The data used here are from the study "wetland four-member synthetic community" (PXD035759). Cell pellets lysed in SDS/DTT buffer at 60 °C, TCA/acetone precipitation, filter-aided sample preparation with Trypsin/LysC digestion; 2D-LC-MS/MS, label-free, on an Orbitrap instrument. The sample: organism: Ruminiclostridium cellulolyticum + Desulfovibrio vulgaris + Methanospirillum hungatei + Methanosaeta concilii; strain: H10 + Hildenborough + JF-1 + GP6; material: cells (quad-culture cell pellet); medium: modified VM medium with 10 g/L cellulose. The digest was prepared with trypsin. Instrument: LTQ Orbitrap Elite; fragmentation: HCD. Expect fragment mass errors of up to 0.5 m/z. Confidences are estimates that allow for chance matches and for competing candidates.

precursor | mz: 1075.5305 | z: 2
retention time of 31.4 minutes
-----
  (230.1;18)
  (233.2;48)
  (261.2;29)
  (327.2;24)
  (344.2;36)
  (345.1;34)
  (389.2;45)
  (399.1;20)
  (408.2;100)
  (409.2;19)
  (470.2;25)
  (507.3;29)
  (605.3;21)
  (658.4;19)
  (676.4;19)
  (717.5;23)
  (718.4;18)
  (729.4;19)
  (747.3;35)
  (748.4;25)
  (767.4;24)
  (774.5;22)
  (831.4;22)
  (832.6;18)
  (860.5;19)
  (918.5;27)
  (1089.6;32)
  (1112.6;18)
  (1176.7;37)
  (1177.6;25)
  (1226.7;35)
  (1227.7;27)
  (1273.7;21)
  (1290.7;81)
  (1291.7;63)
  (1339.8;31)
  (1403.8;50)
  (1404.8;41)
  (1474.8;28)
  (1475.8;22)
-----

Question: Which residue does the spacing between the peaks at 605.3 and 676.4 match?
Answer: gap=71.1; residue=alanine (A); residue mass=71.0

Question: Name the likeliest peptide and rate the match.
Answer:
  FIQTDAAINSGNSGGPLVNM[Oxidation]K, 99%

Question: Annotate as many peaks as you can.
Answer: y3 = 408.2, y4 = 507.3, y6 = 717.5, y7 = 774.5, y8 = 831.4, y9 = 918.5, y11 = 1089.6, y12 = 1176.7, y13 = 1290.7, y14 = 1403.8, y15 = 1474.8, b2 = 261.2, b3 = 389.2, b5 = 605.3, b6 = 676.4, b7 = 747.3, b8 = 860.5, y13-NH3 = 1273.7, b6-H2O = 658.4, b7-H2O = 729.4, a2 = 233.2, y3 M+1 = 409.2, y12 M+1 = 1177.6, y13 M+1 = 1291.7, y14 M+1 = 1404.8, y15 M+1 = 1475.8